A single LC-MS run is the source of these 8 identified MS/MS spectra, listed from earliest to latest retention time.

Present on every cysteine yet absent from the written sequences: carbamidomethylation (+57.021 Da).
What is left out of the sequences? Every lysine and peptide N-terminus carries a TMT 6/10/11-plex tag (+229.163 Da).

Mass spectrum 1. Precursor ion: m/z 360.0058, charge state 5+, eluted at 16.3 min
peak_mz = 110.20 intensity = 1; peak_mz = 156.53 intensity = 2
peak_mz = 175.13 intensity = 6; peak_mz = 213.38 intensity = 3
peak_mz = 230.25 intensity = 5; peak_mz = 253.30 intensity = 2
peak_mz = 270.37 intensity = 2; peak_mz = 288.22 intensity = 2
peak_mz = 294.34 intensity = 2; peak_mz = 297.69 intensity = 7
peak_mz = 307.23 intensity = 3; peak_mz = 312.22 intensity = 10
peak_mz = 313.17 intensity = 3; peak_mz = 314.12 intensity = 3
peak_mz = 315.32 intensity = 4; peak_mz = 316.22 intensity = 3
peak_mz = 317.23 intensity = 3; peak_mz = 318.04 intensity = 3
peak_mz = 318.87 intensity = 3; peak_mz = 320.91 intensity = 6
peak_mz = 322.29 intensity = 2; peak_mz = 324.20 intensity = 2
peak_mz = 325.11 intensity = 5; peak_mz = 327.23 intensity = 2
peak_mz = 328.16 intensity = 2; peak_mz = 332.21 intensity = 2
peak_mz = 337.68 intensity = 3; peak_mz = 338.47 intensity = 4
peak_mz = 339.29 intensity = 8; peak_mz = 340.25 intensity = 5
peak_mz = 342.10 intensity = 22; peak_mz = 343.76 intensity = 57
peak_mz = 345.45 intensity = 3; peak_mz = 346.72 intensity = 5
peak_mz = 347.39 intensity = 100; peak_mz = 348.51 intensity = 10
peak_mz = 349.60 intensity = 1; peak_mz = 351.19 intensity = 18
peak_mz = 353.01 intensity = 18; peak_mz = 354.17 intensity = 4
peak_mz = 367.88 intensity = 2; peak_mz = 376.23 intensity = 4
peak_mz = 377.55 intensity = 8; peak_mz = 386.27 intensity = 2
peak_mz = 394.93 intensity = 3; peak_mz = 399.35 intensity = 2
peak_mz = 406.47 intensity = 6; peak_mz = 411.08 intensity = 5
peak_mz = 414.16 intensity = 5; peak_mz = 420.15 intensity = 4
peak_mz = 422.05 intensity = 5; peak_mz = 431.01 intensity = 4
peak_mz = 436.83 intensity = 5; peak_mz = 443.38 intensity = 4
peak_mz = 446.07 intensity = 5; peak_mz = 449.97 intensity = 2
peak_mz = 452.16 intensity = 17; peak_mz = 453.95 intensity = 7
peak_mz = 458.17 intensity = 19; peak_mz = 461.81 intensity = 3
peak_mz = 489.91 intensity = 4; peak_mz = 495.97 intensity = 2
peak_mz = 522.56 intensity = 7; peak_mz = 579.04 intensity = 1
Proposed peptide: KM(+15.99)GDHLTNLHR (prob. 99%)
Molecular formula: C71[13C]8H132N22[15N]2O21S; Theoretical neutral mass: 1794.9929 Da; Precursor error: -0.1 ppm; Explained intensity: 9%; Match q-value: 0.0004; Neutral mass: 1794.993 Da
Peak assignments: 175.13 y1; 312.22 y2; 377.55 y6++; 458.17 b8+++

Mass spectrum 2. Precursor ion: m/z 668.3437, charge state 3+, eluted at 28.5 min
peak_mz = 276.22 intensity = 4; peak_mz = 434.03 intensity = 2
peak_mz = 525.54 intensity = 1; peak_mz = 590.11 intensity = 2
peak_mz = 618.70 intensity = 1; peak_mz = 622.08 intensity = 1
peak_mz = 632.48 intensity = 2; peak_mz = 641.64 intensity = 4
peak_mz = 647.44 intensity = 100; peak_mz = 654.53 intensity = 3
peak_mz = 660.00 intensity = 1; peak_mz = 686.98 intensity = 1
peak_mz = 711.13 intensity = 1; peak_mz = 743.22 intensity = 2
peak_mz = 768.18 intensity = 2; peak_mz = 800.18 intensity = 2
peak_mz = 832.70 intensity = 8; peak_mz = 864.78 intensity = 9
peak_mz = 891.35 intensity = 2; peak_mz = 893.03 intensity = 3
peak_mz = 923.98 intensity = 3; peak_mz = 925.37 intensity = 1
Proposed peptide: KSM(+15.99)YEEEINETR (prob. 90%)
Molecular formula: C79[13C]8H141N19[15N]2O30S; Theoretical neutral mass: 2002.0083 Da; Precursor error: +0.5 ppm; Explained intensity: 8%; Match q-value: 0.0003; Neutral mass: 2002.009 Da
Peak assignments: 276.22 y2; 864.78 b10++

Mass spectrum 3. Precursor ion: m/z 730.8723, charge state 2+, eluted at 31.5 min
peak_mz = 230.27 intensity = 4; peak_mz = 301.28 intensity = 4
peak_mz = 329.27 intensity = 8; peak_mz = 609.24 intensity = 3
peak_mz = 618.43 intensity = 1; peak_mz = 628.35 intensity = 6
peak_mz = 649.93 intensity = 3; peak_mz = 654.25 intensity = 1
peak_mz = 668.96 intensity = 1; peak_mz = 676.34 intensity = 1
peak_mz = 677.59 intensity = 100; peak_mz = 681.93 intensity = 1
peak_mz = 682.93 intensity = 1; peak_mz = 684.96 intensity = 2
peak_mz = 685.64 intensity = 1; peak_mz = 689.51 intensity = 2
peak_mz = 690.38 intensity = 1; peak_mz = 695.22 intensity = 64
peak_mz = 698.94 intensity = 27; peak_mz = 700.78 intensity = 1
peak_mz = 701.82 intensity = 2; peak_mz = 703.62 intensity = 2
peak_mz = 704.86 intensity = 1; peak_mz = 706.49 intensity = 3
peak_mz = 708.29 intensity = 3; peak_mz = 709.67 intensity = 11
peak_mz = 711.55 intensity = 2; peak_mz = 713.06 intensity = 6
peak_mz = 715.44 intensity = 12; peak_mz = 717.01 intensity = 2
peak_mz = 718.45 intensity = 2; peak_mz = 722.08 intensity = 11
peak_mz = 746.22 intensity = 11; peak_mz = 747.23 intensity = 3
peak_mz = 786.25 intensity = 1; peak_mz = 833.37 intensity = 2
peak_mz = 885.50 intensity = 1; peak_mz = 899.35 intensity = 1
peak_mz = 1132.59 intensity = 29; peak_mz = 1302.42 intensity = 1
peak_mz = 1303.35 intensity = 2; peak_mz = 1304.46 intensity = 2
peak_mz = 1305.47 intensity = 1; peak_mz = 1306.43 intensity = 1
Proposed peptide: VPSSDGLSGPCR (prob. 90%)
Molecular formula: C57[13C]4H102N17[15N]O21S; Theoretical neutral mass: 1459.7292 Da; Precursor error: +0.6 ppm; Explained intensity: 23%; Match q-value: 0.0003; Neutral mass: 1459.730 Da
Peak assignments: 746.22 y7; 1132.59 y11; 329.27 b1; 715.44 b5; 885.50 b7; 301.28 a1; 722.08 prec-H2O++; 747.23 y7 iso1

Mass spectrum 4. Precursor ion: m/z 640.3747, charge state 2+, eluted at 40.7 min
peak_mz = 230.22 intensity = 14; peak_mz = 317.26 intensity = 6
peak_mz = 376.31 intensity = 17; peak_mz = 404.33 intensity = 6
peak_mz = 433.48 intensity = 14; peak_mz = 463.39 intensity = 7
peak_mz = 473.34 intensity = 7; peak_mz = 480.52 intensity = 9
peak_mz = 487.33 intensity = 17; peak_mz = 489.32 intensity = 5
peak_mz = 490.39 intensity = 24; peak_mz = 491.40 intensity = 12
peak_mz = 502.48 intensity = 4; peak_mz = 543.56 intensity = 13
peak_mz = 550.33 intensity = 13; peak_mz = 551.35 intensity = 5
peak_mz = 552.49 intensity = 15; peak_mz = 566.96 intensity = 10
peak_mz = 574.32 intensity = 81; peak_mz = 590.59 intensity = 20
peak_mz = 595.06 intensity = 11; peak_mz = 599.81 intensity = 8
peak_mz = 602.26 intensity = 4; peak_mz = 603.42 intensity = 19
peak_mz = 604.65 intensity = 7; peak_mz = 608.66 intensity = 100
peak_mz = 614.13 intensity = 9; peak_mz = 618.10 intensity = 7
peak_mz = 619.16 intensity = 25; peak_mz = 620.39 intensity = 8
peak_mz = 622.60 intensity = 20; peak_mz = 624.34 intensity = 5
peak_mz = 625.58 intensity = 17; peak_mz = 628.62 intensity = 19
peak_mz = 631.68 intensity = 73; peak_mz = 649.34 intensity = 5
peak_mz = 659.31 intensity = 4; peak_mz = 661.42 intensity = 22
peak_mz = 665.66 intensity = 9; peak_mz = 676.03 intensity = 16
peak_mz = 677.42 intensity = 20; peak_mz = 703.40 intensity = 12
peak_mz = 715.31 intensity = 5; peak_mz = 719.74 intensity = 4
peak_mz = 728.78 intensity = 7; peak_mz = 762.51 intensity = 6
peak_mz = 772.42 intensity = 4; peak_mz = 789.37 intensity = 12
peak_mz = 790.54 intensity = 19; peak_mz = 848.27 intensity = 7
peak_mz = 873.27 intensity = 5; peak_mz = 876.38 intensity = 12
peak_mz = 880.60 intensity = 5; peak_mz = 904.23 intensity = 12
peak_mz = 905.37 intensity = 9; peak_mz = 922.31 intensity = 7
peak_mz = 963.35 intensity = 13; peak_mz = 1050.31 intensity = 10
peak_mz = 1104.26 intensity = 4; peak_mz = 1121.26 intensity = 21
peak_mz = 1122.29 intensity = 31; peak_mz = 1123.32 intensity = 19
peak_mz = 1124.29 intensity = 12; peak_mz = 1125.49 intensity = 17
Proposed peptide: SSSWINK (prob. 99%)
Molecular formula: C52[13C]8H96N12[15N]2O16; Theoretical neutral mass: 1278.7338 Da; Precursor error: +0.8 ppm; Explained intensity: 22%; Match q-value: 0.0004; Neutral mass: 1278.735 Da
Peak assignments: 490.39 y2; 603.42 y3; 317.26 b1; 404.33 b2; 677.42 b4; 790.54 b5; 659.31 b4-H2O; 463.39 a3; 649.34 a4; 762.51 a5; 376.31 y1 or a2; 631.68 prec-H2O++

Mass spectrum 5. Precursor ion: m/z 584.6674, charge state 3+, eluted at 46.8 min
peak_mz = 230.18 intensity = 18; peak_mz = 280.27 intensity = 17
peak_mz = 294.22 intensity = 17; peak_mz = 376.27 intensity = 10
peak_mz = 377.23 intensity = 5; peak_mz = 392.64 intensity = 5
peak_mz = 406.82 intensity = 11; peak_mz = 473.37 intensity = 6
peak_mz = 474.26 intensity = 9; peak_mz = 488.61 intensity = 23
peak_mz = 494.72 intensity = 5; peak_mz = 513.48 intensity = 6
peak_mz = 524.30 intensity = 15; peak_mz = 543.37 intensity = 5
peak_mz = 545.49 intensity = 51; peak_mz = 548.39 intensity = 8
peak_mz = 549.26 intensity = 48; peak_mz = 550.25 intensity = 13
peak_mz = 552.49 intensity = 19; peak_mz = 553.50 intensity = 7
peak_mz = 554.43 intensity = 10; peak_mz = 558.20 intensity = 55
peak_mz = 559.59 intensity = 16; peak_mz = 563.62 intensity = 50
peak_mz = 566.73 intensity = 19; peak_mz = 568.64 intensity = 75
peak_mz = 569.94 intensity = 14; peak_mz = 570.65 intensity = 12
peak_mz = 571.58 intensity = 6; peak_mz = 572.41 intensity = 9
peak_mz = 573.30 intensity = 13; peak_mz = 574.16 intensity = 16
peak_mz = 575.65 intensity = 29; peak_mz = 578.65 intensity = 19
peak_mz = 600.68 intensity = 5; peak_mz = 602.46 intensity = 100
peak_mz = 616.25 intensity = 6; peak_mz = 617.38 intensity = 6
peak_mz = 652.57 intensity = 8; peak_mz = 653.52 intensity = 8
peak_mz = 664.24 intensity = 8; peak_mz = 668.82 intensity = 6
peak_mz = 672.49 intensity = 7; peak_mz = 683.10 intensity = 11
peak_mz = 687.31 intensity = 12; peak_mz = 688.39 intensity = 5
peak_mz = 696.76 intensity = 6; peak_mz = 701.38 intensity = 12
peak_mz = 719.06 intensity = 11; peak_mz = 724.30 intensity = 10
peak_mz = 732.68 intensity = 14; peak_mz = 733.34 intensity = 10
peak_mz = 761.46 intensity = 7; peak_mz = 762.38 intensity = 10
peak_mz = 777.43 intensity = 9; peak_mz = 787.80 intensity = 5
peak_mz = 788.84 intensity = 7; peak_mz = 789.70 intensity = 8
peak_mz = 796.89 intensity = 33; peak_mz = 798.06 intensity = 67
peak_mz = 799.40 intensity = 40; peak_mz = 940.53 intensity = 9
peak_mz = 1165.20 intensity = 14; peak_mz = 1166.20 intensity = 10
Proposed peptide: KPQYLDTCIR (prob. 99%)
Molecular formula: C72[13C]8H132N18[15N]2O21S; Theoretical neutral mass: 1750.9806 Da; Precursor error: -0.1 ppm; Explained intensity: 25%; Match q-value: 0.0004; Neutral mass: 1750.980 Da
Peak assignments: 549.26 y4; 664.24 y5; 777.43 y6; 940.53 y7; 294.22 b1++; 406.82 b3++; 488.61 b4++; 602.46 b6++; 733.34 b8++; 789.70 b9++; 578.65 prec-H2O+++; 550.25 y4 iso1

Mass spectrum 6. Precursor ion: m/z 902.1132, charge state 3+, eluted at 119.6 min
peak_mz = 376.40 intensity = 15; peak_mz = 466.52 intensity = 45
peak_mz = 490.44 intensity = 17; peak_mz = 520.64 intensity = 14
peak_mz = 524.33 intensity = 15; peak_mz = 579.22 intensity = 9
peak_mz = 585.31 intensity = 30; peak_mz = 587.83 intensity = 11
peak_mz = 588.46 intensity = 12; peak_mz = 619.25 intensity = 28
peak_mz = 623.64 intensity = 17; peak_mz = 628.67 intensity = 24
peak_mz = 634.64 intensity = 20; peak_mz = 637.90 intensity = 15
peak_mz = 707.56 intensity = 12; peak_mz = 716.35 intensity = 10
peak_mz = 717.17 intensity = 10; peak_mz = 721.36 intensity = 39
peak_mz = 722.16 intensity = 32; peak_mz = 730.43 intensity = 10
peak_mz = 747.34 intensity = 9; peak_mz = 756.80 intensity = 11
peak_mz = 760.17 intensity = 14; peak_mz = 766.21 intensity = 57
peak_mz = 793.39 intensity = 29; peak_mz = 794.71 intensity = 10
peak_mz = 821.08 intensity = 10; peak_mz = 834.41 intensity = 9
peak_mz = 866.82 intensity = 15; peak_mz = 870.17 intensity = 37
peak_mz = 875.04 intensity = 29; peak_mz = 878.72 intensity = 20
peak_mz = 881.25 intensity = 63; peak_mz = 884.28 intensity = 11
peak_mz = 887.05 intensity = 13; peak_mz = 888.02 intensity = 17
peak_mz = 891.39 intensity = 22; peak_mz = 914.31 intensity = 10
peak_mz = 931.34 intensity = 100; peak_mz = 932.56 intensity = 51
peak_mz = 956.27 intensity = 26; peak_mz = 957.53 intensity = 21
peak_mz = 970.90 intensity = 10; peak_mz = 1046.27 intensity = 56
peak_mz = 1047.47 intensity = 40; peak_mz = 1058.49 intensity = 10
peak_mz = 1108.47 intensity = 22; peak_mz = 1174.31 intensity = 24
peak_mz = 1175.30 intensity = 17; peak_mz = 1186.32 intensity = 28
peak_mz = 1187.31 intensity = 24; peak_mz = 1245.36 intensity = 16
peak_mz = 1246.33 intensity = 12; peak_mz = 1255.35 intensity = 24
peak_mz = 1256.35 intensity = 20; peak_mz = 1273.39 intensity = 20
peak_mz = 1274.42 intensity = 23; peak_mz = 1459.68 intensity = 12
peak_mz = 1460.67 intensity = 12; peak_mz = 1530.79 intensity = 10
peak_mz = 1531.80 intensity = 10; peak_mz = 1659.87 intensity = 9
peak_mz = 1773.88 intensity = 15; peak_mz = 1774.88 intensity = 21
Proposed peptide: TTFDVYTESWAQDPSQENK (prob. 99%)
Molecular formula: C114[13C]8H180N26[15N]2O41; Theoretical neutral mass: 2703.3070 Da; Precursor error: +4.0 ppm; Explained intensity: 47%; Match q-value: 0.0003; Neutral mass: 2703.318 Da
Peak assignments: 619.25 y3; 747.34 y4; 834.41 y5; 931.34 y6; 466.52 y6++; 1046.27 y7; 1174.31 y8; 587.83 y8++; 1245.36 y9; 623.64 y9++; 716.35 y10++; 760.17 y11++; 875.04 y13++; 579.22 b3; 793.39 b5; 1186.32 b8; 1273.39 b9; 1459.68 b10; 730.43 b10++; 766.21 b11++; 914.31 y6-NH3; 721.36 b10-H2O++; 756.80 b11-H2O++; 956.27 b6 or y14++; 1175.30 y8 iso1; 1246.33 y9 iso1; 1460.67 b10 iso1

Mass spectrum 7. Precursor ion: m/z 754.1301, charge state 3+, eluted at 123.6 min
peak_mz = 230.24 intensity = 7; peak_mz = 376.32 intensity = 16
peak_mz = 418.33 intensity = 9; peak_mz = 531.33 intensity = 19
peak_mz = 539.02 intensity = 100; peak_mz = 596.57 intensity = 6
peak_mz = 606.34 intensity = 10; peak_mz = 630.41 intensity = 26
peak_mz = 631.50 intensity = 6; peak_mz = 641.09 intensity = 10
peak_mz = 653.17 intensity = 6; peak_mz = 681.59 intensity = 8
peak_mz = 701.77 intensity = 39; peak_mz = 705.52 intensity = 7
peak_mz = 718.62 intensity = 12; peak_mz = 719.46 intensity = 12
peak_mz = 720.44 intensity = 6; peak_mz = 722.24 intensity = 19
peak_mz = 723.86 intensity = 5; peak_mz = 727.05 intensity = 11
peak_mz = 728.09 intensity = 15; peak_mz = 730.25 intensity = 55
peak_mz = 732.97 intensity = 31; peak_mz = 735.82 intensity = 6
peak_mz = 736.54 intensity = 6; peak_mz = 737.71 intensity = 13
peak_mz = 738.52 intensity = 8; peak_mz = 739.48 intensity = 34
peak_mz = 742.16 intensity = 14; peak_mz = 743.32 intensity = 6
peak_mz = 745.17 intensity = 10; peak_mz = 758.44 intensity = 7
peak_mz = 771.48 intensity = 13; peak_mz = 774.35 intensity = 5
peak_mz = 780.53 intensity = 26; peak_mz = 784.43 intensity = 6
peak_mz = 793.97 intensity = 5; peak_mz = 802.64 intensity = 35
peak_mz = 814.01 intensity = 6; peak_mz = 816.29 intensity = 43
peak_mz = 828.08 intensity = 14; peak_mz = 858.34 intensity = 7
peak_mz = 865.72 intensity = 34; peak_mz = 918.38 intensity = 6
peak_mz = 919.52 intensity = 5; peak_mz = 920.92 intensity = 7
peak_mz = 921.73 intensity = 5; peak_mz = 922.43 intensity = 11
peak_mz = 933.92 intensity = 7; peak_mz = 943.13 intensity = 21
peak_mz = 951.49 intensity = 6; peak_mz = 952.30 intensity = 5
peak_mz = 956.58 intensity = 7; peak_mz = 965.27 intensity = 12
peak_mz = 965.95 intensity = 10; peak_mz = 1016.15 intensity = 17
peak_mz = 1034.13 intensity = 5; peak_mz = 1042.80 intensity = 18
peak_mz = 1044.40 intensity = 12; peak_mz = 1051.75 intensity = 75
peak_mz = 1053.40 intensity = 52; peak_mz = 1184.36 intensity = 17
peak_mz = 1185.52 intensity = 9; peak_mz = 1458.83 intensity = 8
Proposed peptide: TSLVATPGIDKLTEK (prob. 99%)
Molecular formula: C93[13C]12H181N20[15N]3O30; Theoretical neutral mass: 2259.3658 Da; Precursor error: +1.2 ppm; Explained intensity: 54%; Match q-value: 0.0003; Neutral mass: 2259.368 Da
Peak assignments: 376.32 y1; 606.34 y3; 539.02 y5++; 596.57 y6++; 653.17 y7++; 681.59 y8++; 1458.83 y9; 730.25 y9++; 780.53 y10++; 816.29 y11++; 865.72 y12++; 922.43 y13++; 965.95 y14++; 418.33 b2; 531.33 b3; 630.41 b4; 802.64 b6; 956.58 b8; 828.08 b12++; 943.13 b14++; 784.43 b6-H2O; 1051.75 b9-H2O; 771.48 b11++ or y10-H2O++; 631.50 b4 iso1

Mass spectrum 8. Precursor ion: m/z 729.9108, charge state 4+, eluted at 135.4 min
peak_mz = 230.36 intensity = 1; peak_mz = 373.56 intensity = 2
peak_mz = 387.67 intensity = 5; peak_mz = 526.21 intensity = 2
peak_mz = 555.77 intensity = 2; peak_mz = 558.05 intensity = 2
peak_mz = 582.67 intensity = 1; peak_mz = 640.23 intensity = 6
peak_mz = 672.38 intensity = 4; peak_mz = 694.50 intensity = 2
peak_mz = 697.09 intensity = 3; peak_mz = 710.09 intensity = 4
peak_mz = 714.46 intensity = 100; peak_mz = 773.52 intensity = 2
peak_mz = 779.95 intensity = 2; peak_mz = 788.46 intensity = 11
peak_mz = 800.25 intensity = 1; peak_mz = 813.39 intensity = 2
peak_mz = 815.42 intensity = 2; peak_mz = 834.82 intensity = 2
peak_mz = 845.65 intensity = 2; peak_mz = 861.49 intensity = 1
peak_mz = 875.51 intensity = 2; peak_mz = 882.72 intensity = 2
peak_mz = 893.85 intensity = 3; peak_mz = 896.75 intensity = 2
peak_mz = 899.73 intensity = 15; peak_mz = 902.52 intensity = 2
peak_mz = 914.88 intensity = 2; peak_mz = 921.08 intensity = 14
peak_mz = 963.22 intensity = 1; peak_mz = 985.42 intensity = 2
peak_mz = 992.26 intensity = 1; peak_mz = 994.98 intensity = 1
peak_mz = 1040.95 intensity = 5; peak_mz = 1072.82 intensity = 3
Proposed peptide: WKPPM(+15.99)IDNPSYQGIWKPR (prob. 90%)
Molecular formula: C128[13C]12H213N30[15N]3O32S; Theoretical neutral mass: 2915.6089 Da; Precursor error: +1.8 ppm; Explained intensity: 3%; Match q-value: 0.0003; Neutral mass: 2915.614 Da
Peak assignments: 815.42 y4; 1072.82 y16++; 882.72 b16+++

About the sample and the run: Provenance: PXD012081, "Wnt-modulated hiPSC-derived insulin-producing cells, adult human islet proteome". The sample was obtained from Homo sapiens. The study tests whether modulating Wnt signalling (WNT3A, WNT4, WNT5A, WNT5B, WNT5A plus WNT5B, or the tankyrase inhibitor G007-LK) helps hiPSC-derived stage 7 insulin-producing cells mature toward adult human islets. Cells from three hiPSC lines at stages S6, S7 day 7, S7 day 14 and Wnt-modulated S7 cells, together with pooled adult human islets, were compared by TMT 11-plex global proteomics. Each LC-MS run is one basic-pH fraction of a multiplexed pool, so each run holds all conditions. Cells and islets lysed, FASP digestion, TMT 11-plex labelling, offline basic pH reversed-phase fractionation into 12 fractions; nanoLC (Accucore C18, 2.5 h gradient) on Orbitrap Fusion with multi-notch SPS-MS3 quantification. Recorded for this sample: run type: fraction series; material: hiPSC-derived pancreatic endocrine cells and adult pancreatic islets (mixed in TMT pool); extract: basic pH reversed-phase peptide fraction. Digest: trypsin. Peptides were fragmented with CID and the spectra were recorded on Orbitrap Fusion. Fragment tolerance: 0.5 m/z.